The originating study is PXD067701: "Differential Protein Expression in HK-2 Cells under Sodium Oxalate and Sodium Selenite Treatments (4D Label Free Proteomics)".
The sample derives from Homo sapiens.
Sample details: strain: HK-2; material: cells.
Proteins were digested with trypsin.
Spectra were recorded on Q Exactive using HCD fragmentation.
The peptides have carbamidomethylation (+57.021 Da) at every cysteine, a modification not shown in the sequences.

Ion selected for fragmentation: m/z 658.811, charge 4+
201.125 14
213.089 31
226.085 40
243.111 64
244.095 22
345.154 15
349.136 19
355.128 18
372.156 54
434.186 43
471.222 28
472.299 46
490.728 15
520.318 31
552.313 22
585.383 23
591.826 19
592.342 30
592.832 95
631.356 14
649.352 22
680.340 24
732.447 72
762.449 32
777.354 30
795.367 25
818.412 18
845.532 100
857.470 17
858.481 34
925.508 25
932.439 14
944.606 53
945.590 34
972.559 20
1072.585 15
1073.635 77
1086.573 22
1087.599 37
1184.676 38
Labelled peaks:
m/z 680.34: y5
m/z 795.37: y6 +N[Deamidated]
m/z 932.44: y7 +H
m/z 434.19: b7²⁺
m/z 490.73: b8²⁺ +L
m/z 777.35: b13²⁺
Assignment: GIHFCHDLVSLCNFHN[Deamidated]YDNLR
Certainty: very likely
Runners-up: none
PTMs: deamidation on N16 | Formula: C115H166N34O34S2 | Calculated mass: 2631.1747 Da | Matched intensity: 11% | Bonds covered: 6 of 20 | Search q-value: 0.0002 | Protein's organism: Homo sapiens | Observed mass: 2631.215 Da